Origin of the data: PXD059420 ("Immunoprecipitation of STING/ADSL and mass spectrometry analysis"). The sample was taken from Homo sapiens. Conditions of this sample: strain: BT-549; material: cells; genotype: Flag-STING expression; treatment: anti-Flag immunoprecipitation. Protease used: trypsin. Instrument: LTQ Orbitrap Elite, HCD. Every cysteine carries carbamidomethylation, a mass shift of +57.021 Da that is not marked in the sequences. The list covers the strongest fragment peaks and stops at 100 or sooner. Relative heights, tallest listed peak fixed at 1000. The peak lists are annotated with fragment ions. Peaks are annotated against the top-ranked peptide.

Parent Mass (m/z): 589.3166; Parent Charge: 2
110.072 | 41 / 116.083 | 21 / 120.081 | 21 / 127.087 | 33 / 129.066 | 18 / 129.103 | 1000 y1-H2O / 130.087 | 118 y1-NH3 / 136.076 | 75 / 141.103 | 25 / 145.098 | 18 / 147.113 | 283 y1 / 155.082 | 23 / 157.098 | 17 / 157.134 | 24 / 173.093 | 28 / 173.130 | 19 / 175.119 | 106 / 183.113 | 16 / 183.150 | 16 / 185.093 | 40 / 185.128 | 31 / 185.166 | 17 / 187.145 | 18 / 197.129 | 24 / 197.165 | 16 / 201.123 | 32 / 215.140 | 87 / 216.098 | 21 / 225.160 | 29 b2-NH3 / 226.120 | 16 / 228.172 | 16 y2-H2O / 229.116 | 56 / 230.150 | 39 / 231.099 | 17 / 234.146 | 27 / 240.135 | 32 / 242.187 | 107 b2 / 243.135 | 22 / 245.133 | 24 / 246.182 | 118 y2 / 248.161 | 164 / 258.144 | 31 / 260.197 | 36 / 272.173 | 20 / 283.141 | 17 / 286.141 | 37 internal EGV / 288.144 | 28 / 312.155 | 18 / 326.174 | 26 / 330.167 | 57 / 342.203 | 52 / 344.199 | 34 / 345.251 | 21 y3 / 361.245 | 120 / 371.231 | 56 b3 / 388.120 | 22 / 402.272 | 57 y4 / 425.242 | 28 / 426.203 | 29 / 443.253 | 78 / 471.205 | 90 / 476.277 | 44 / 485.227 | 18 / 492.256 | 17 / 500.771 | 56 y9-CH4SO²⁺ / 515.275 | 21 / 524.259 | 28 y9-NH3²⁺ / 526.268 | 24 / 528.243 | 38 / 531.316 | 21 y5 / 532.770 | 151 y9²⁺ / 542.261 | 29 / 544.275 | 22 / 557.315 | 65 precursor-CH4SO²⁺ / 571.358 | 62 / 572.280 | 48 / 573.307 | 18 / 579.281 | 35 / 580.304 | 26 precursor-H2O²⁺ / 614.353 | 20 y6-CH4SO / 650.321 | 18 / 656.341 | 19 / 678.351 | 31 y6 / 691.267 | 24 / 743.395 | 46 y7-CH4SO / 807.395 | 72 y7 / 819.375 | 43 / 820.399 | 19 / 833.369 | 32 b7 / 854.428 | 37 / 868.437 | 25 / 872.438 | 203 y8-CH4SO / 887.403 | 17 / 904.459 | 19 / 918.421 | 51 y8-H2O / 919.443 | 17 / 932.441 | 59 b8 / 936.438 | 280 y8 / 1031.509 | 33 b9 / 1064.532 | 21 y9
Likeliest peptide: LKEEM(ox)EGVVK
ID confidence: very high, 99%
Runners-up: n/a
Elemental formula: C50H88N12O18S
Calculated monoisotopic mass: 1176.6060 Da
Intensity explained: 55%
Bond coverage: 9 of 9
Source protein: Serine/threonine-protein kinase TBK1 (TBK1, Q9UHD2)
Residues whose order the peaks leave open: none